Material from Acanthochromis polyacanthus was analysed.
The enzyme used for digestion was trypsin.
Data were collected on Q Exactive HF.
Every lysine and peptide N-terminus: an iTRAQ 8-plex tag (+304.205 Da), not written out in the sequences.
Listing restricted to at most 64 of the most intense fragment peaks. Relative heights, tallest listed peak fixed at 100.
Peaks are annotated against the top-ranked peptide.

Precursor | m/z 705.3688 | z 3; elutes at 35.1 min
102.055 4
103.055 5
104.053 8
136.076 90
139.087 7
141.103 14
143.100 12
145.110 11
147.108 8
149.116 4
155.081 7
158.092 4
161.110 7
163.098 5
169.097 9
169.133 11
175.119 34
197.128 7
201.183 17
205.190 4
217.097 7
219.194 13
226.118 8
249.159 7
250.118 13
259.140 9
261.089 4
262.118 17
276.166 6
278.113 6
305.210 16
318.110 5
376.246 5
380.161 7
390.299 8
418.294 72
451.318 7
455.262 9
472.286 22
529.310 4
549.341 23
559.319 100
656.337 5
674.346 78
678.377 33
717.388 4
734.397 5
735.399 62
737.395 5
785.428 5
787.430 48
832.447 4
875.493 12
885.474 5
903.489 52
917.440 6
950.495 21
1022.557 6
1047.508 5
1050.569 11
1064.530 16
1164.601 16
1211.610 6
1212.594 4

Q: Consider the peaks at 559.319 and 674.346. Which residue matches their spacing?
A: The gap equals 115.027 and corresponds to aspartate (D), which has a residue mass of 115.027.

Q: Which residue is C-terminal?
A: Arginine, symbol R.

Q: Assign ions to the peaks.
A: 559.319 (y5); 136.076 (immonium Y); 674.346 (y6); 418.294 (b1); 735.399 (b4); 903.489 (b6); 787.430 (y7); 175.119 (y1); 678.377 (b3); 549.341 (b2); 472.286 (y4); 950.495 (y8); 262.118 (int FN); 305.210 (intact tag); 1064.530 (y9); 1164.601 (b8); 141.103 (int PA-CO); 250.118 (int NY-CO); 875.493 (a6); 169.133 (int PV-CO); 1050.569 (b7); 455.262 (y4-NH3); 169.097 (int PA); 259.140 (y2-NH3); 226.118 (int GPA); 104.053 (immonium M); 390.299 (a1); 197.128 (int PV); 155.081 (int GP); 278.113 (int NY); 276.166 (y2); 1211.610 (y10); 1022.557 (a7); 885.474 (b6-H2O); 656.337 (y6-H2O); 318.110 (int MEG); 1047.508 (y9-NH3); 832.447 (b5); 158.092 (y1-NH3); 102.055 (immonium E); 261.089 (int ME); 717.388 (b4-H2O)

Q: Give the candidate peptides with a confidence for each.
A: IMEGPAFNYLDSPVTR
How sure: 0.99
Next best: none found

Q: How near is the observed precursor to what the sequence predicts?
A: m/z calculated: 705.3680. Resulting error: +1.2 ppm.

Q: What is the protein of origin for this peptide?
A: Pyruvate dehydrogenase E1 component subunit beta (A0A3Q1G485), residues 310 to 325; it is shared, with other genes numbering 1.

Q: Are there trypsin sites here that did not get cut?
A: There are none.

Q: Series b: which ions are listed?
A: b1, b2, b3, b4, b5, b6, b7 and b8.